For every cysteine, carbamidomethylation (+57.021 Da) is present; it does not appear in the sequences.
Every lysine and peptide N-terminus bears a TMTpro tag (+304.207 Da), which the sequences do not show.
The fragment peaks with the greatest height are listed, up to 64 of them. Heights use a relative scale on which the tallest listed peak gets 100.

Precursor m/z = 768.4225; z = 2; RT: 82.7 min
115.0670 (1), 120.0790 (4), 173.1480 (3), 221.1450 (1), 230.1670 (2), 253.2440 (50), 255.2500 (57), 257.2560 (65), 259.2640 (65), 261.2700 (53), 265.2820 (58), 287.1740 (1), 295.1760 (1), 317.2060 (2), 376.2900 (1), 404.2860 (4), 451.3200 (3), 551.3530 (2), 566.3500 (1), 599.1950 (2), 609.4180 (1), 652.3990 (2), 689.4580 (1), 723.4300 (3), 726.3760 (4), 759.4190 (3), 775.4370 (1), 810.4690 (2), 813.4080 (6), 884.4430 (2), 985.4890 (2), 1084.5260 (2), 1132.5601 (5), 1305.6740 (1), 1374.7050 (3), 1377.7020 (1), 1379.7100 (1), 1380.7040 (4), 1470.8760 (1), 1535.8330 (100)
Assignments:
ion	m/z
y1+	451.3200
y2+	566.3500
y3+	726.3760
y4+	813.4080
y5+	884.4430
y6+	985.4890
y7+	1132.5601
b1+	404.2860
b2+	551.3530
b3+	652.3990
b4+	723.4300
b5+	810.4690
a1+	376.2900
p-H2O++	759.4190
p+	1535.8330
Imm-F	120.0790
Assignment: VFTASCDK [probable, 90%]
Mods: only the fixed ones
Molecular formula: C55[13C]14H112N12[15N]4O20S
Monoisotopic mass: 1534.8311 Da
Precursor error: -0.4 ppm
Share of listed intensity explained: 28%
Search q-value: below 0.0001
Taxon: Cricetulus griseus
Measured neutral mass: 1534.830 Da
Stretches of unproven order: none

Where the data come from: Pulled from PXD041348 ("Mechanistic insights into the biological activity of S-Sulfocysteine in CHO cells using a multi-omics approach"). Material from Cricetulus griseus was analysed. Enzyme used for proteolysis: trypsin. What were the spectra measured on? timsTOF Pro.